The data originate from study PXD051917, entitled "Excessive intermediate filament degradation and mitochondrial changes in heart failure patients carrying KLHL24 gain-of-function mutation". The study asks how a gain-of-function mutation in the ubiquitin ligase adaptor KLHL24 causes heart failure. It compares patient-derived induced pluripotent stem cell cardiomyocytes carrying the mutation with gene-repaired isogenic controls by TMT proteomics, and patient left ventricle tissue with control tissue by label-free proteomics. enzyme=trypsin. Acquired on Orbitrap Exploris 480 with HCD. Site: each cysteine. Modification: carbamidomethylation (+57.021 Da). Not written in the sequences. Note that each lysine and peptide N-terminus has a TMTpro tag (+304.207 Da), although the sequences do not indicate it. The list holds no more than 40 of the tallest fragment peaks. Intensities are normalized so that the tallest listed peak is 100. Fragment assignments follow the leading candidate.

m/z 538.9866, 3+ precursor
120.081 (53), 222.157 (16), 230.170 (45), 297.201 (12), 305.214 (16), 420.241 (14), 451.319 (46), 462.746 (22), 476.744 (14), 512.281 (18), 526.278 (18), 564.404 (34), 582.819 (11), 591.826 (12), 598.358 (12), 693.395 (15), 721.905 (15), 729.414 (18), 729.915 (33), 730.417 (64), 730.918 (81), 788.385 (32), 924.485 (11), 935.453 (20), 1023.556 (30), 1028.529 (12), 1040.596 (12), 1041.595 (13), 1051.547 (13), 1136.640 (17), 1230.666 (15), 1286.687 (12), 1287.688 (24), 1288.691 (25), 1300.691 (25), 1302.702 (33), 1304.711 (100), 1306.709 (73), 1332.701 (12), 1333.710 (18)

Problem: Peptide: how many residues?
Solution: The peptide has 9 residues.

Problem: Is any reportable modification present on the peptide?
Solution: No, there is none to report.

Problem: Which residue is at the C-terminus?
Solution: It is lysine (K).

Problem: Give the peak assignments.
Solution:
451.319,y1 +K
564.404,y2 +L
598.358,y8^2+
420.241,b1 +D
476.744,b6^2+
1051.547,b7 +V
526.278,b7^2+
582.819,b8^2+ +L
788.385,b5-17
935.453,b6-17
1023.556,a7
120.081,imm. F
305.214,cleaved tag

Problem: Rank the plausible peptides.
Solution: DRDGGFVLK [0.99]

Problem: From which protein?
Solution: Obscurin-like protein 1 (OBSL1, O75147), residues 297 to 305.